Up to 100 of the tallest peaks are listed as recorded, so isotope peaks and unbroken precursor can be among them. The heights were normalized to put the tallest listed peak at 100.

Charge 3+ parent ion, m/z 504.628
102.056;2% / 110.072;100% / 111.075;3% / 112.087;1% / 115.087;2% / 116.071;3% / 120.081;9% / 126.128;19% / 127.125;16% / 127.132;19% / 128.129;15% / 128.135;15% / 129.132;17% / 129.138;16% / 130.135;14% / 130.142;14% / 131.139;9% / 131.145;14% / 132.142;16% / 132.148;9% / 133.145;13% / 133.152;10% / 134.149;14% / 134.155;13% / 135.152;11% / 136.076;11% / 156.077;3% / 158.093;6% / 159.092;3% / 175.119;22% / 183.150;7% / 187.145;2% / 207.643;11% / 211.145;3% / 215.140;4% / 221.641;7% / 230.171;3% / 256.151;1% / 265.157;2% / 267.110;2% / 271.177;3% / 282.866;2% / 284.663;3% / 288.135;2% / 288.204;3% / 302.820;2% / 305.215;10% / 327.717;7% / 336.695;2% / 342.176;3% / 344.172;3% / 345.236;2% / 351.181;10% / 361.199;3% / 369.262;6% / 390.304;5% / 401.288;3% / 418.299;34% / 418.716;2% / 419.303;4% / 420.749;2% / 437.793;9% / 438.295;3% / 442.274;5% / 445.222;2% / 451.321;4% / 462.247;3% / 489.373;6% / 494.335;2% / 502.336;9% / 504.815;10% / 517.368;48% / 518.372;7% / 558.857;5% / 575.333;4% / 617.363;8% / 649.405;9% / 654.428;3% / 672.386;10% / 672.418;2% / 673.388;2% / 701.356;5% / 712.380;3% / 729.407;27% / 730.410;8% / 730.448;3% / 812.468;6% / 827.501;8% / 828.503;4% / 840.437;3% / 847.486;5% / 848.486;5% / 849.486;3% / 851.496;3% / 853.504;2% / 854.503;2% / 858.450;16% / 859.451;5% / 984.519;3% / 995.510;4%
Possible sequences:
1) (tmtpro)-LVHEGPLTWR (high)
Modified residues: a TMTpro tag on the N-terminus | Calculated mass: 1510.8581 Da | Matched intensity: 75% | Bond coverage: 9 of 9 | Organism: Mus musculus | Precursor neutral mass: 1510.862 Da | Order not fixed by the main ion series: none
What each peak is: 102.056 [immonium E] | 110.072 [immonium H] | 111.075 [immonium H 13C] | 112.087 [immonium R-17] | 126.128 [reporter ion] | 127.125 [reporter ion] | 127.132 [reporter ion] | 128.129 [reporter ion] | 128.135 [reporter ion] | 129.132 [reporter ion] | 129.138 [reporter ion] | 130.135 [reporter ion] | 130.142 [reporter ion] | 131.139 [reporter ion] | 131.145 [reporter ion] | 132.142 [reporter ion] | 132.148 [reporter ion] | 133.145 [reporter ion] | 133.152 [reporter ion] | 134.149 [reporter ion] | 134.155 [reporter ion] | 135.152 [reporter ion] | 158.093 [y(1)-17] | 159.092 [immonium W] | 175.119 [y(1)] | 183.150 [internal-PL-28] | 187.145 [internal-LT-28] | 211.145 [internal-PL] | 215.140 [internal-LT] | 267.110 [internal-HE] | 288.135 [internal-TW] | 305.215 [whole tag] | 327.717 [b(3)^2] | 336.695 [y(5)^2] | 344.172 [y(2)-17] | 361.199 [y(2)] | 390.304 [a(1)] | 418.299 [b(1)] | 419.303 [b(1) 13C] | 420.749 [b(5)^2] | 445.222 [y(3)-17] | 462.247 [y(3)] | 489.373 [a(2)] | 517.368 [b(2)] | 518.372 [b(2) 13C] | 575.333 [y(4)] | 654.428 [b(3)] | 672.386 [y(5)] | 673.388 [y(5) 13C] | 712.380 [y(6)-17] | 729.407 [y(6)] | 730.410 [y(6) 13C] | 840.437 [y(7)-18] | 858.450 [y(7)] | 859.451 [y(7) 13C] | 995.510 [y(8)]
Likely also present: (tmtpro)-HSGDYFTLLR, 3+, precursor 504.94. Ions: 288.204 [y(2)] | 401.288 [y(3)] | 502.336 [y(4)] | 649.405 [y(5)] | 701.356 [b(4)] | 812.468 [y(6)] | 984.519 [y(8)]

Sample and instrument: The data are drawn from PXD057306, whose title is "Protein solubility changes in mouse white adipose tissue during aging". organism=Mus musculus. Conditions of this sample: run type: fraction series; material: white adipose tissue; fraction: basic pH reverse phase fraction 40. The proteins were cleaved with trypsin. Spectra were acquired by HCD fragmentation; the instrument was Q Exactive HF.